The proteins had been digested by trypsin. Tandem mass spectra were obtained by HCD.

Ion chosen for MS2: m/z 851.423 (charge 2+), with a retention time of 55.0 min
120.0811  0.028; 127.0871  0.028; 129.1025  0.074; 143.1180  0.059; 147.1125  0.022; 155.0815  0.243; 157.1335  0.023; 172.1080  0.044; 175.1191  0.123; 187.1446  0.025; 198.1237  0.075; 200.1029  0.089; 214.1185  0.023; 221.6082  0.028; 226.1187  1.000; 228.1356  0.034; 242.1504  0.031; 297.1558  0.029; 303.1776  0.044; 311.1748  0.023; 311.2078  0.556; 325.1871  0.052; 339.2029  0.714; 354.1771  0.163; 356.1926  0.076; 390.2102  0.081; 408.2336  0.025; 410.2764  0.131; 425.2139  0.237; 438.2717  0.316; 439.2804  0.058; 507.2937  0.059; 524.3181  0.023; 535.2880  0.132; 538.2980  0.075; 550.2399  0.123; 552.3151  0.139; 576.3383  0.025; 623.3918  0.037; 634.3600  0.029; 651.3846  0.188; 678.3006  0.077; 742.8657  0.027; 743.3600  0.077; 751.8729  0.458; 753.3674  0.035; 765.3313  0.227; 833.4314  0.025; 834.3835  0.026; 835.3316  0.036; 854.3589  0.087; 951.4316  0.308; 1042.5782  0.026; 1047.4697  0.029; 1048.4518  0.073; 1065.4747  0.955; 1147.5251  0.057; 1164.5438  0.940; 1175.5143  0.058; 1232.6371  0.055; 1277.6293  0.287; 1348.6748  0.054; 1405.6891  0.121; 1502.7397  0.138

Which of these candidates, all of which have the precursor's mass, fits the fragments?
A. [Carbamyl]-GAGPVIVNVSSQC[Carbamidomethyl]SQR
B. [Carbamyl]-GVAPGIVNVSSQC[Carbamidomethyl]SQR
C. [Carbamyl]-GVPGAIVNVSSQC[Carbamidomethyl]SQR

The answer is C. Tally of matched b and y ions: 12 for A, 15 for B and 19 for C.

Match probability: 0.99
Annotation:
226.1187	int PGA
1065.4747	y9
1164.5438	y10
339.2029	int PGAI
751.8729	y14++
438.2717	int PGAIV
951.4316	y8
1277.6293	y11
155.0815	int PG
425.2139	b5
765.3313	y6
354.1771	b4
552.3151	int PGAIVN
1502.7397	y14
550.2399	y4
175.1191	y1
1405.6891	y13
200.1029	b2
390.2102	y3
743.3600	y14-NH3++
678.3006	y5
538.2980	b6
1048.4518	y9-NH3
1147.5251	y10-NH3
1348.6748	y12
325.1871	int VPGA
303.1776	y2
172.1080	a2
835.3316	y7-NH3
242.1504	int GAI
297.1558	b3
1047.4697	y9-H2O
127.0871	int PG-CO
742.8657	y14-H2O++
214.1185	int VN